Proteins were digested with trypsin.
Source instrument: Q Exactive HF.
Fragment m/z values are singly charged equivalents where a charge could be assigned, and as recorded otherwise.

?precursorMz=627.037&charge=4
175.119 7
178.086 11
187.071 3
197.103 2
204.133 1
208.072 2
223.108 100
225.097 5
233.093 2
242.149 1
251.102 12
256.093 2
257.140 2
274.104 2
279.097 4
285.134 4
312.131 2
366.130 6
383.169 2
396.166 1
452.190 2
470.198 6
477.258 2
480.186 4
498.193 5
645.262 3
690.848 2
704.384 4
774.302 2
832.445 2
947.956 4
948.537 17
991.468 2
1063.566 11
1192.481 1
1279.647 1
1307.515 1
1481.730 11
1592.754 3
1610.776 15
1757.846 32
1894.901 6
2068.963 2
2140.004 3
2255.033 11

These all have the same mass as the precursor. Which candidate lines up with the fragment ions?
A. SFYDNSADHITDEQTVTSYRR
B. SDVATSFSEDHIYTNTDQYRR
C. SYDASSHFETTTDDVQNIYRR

C, i.e. SYDASSHFETTTDDVQNIYRR. Tally of matched b and y ions: 1 for A, 1 for B and 16 for C.

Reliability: very strong
Matched peaks: 175.119 y1, 948.537 y7, 1063.566 y8, 1279.647 y10, 690.848 y11++, 1481.730 y12, 1610.776 y13, 1757.846 y14, 1894.901 y15, 947.956 y15++, 991.468 y16++, 2068.963 y17, 2140.004 y18, 2255.033 y19, 251.102 b2, 366.130 b3, 477.258 y3-NH3, 704.384 y5-NH3, 832.445 y6-NH3, 1592.754 y13-H2O, 233.093 b2-H2O, 223.108 a2, 187.071 internal DA, 197.103 internal SH-CO, 225.097 internal SH, 256.093 internal DAS-H2O, 257.140 internal HF-CO, 274.104 internal DAS, 279.097 internal YD, 285.134 internal HF, 312.131 internal SSH, 383.169 internal ASSH